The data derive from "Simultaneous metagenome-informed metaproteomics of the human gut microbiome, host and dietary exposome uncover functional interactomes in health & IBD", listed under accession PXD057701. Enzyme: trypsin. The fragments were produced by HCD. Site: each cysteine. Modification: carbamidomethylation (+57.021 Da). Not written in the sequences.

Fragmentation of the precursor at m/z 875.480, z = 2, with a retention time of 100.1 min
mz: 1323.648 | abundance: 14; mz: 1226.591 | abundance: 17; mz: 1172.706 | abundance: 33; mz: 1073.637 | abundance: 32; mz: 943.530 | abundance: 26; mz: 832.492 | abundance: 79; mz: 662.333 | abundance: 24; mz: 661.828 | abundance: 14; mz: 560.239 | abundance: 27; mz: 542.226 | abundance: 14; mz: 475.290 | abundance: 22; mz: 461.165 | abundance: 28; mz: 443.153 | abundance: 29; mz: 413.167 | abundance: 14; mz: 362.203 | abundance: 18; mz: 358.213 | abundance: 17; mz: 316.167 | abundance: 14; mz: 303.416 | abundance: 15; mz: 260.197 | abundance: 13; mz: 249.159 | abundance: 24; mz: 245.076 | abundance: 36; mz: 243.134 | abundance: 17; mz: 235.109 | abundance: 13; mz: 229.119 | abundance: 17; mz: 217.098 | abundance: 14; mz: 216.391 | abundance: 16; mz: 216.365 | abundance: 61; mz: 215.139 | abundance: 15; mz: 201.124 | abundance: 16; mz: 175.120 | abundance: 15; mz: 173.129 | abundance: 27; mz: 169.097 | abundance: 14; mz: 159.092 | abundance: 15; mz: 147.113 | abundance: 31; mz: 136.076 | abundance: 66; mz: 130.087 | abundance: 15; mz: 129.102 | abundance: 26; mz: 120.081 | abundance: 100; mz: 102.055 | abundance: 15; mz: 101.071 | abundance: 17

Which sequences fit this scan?
EDFSVVLQPFLLNTK (confidence 99%)

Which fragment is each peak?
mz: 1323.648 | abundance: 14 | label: none; mz: 1226.591 | abundance: 17 | label: none; mz: 1172.706 | abundance: 33 | label: y10; mz: 1073.637 | abundance: 32 | label: y9; mz: 943.530 | abundance: 26 | label: y8-NH3; mz: 832.492 | abundance: 79 | label: y7; mz: 662.333 | abundance: 24 | label: none; mz: 661.828 | abundance: 14 | label: none; mz: 560.239 | abundance: 27 | label: b5-H2O; mz: 542.226 | abundance: 14 | label: none; mz: 475.290 | abundance: 22 | label: y4; mz: 461.165 | abundance: 28 | label: b4-H2O; mz: 443.153 | abundance: 29 | label: none; mz: 413.167 | abundance: 14 | label: none; mz: 362.203 | abundance: 18 | label: y3; mz: 358.213 | abundance: 17 | label: int. PFL; mz: 316.167 | abundance: 14 | label: none; mz: 303.416 | abundance: 15 | label: none; mz: 260.197 | abundance: 13 | label: none; mz: 249.159 | abundance: 24 | label: none; mz: 245.076 | abundance: 36 | label: b2; mz: 243.134 | abundance: 17 | label: none; mz: 235.109 | abundance: 13 | label: int. FS; mz: 229.119 | abundance: 17 | label: none; mz: 217.098 | abundance: 14 | label: int. FS-H2O; mz: 216.391 | abundance: 16 | label: none; mz: 216.365 | abundance: 61 | label: none; mz: 215.139 | abundance: 15 | label: none; mz: 201.124 | abundance: 16 | label: none; mz: 175.120 | abundance: 15 | label: none; mz: 173.129 | abundance: 27 | label: none; mz: 169.097 | abundance: 14 | label: none; mz: 159.092 | abundance: 15 | label: none; mz: 147.113 | abundance: 31 | label: y1; mz: 136.076 | abundance: 66 | label: none; mz: 130.087 | abundance: 15 | label: y1-NH3; mz: 129.102 | abundance: 26 | label: y1-H2O; mz: 120.081 | abundance: 100 | label: immonium F; mz: 102.055 | abundance: 15 | label: a1; mz: 101.071 | abundance: 17 | label: immonium Q

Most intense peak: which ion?
The ion at m/z 120.081 is immonium F, corresponding to the immonium ion of phenylalanine.

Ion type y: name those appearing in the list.
y1, y3, y4, y7, y9 and y10.

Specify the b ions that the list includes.
b2.

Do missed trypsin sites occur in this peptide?
No missed cleavages.